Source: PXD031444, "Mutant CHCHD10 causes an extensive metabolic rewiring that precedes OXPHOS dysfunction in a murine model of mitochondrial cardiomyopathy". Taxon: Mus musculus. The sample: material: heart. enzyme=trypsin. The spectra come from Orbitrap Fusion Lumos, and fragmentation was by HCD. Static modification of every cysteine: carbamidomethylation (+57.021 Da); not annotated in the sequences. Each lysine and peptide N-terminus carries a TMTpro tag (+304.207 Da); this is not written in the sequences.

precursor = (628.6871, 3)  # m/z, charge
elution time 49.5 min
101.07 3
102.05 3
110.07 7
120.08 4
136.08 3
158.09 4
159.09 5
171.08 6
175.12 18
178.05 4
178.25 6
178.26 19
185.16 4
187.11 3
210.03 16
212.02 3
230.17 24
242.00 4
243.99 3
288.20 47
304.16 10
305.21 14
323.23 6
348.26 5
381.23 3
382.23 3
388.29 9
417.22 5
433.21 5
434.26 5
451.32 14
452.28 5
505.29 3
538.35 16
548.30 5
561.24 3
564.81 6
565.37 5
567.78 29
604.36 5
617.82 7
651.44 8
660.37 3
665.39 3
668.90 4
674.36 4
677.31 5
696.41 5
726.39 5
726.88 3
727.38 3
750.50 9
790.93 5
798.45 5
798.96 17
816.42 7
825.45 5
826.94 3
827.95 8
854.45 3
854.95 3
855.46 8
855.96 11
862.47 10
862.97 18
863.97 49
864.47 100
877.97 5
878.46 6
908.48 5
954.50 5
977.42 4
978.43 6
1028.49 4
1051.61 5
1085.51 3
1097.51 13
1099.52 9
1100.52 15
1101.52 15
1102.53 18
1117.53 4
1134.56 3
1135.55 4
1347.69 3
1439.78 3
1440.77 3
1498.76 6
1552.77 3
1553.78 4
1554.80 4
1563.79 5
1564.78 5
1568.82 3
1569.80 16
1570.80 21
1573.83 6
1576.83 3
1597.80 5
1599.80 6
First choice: ENERWDVISK (confidence 90%)
Mods: only the fixed ones
Formula: C71[13C]14H136N18[15N]4O25
Mass error: -0.2 ppm
Share of listed intensity explained: 16%
Bonds covered: 8 of 9
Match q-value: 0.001
Protein's organism: Mus musculus
Identified fragments: y1 at 451.32, y2 at 538.35, y3 at 651.44, y4 at 750.50, y6 at 1051.61, y7++ at 604.36, b1 at 434.26, b2 at 548.30, b4++ at 417.22, b6 at 1134.56, b6++ at 567.78, y8-NH3++ at 660.37, b4-NH3 at 816.42, b6-NH3 at 1117.53, imm(E) at 102.05, imm(W) at 159.09, whole tag at 305.21